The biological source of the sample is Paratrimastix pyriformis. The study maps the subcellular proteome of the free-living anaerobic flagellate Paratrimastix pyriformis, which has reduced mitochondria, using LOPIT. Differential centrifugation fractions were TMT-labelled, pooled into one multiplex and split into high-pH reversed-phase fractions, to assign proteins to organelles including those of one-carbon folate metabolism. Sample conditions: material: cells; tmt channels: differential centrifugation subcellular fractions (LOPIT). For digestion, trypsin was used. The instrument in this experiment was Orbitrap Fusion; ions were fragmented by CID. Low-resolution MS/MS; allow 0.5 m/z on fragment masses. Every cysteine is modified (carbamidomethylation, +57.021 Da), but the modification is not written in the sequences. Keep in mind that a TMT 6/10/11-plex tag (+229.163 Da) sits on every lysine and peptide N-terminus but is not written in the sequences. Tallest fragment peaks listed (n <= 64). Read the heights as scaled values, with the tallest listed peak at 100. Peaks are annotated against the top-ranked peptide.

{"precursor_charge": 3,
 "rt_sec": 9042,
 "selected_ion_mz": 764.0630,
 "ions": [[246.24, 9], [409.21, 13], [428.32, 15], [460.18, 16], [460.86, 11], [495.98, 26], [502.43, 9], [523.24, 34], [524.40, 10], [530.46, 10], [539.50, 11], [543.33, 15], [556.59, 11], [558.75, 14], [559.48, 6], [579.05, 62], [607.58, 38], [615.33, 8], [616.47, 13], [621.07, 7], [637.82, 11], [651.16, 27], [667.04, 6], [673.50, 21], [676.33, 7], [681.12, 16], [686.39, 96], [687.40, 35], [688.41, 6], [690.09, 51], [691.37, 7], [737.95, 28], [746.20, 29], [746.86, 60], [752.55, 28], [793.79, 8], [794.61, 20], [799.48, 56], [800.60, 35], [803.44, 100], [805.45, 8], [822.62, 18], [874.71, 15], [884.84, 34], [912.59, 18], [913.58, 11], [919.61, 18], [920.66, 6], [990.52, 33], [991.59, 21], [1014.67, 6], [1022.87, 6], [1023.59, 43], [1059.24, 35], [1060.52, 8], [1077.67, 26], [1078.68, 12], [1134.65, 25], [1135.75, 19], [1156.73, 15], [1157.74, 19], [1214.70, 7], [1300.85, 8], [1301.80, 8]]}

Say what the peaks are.
* 246.24 = y2
* 409.21 = y3
* 428.32 = b2
* 495.98 = b7^2
* 523.24 = y4
* 524.40 = y4 iso1
* 539.50 = b8^2
* 543.33 = b3
* 579.05 = y9^2
* 607.58 = y10^2
* 616.47 = b10^2
* 651.16 = y11^2
* 681.12 = b11-18^2
* 686.39 = y5
* 687.40 = y5 iso1
* 690.09 = b11^2
* 746.86 = b12^2
* 799.48 = y6
* 800.60 = y6 iso1
* 874.71 = y15^2
* 884.84 = b14^2
* 912.59 = y7
* 913.58 = y7 iso1
* 919.61 = b6
* 920.66 = b6 iso1
* 990.52 = b7
* 991.59 = b7 iso1
* 1022.87 = b16^2
* 1060.52 = b8-17
* 1077.67 = b8
* 1078.68 = b8 iso1
* 1134.65 = b9
* 1135.75 = b9 iso1
* 1156.73 = y9
* 1214.70 = b10-17
* 1300.85 = y11
* 1301.80 = y11 iso1

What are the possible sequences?
* VVDFNDASGPFLLYNYAR 99%

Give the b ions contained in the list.
b2, b3, b6, b7, b8, b9, b10, b11, b12, b14 and b16.

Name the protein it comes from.
arginine--tRNA ligase (PAPYR_3916, A0ABQ8UKX4), residues 577 to 594.

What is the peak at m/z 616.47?
The ion b10^2 accounts for m/z 616.47: the first 10 residues (VVDFNDASGP), charge 2+.

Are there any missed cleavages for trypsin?
None.